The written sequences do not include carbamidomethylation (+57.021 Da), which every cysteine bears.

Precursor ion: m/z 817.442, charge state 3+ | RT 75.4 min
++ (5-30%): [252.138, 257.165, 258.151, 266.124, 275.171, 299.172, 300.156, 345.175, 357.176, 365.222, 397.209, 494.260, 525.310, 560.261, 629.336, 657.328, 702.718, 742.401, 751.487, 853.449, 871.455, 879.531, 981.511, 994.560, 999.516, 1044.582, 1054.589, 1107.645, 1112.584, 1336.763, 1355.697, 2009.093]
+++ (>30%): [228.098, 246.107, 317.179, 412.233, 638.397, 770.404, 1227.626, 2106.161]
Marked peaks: 275.171 = y2 +QK, 412.233 = y3 +H, 525.310 = y4 +I, 638.397 = y5 +L, 751.487 = y6 +I, 879.531 = y7 +Q, 994.560 = y8 +D, 1107.645 = y9 +I, 1336.763 = y11 +TQ, 2009.093 = y17, 2106.161 = y18 +P, 246.107 = b3 +STG, 345.175 = b4 +V, 1044.582 = y18-H2O++, 228.098 = b3-H2O, 317.179 = a4, 266.124 = internal-HQ, 300.156 = internal-GLE, 357.176 = internal-QID, 397.209 = internal-PGLE, 494.260 = internal-PPGLE
Putative peptide: STGVPPGLEYLTQIDQILIHQK
ID confidence: 0.99
PTMs: none | Share of listed intensity explained: 62% | Measured neutral mass: 2449.304 Da

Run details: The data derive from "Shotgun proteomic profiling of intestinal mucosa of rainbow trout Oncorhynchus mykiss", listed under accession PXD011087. This sample is of Oncorhynchus mykiss origin. The sample: material: posterior intestinal mucosa; treatment: Yersinia ruckeri biotype 2 (A7959-11) bath exposure; time: 3 days post exposure; extract: FASP tryptic digest. Digestion of the proteins employed trypsin. MS instrument: TripleTOF 5600.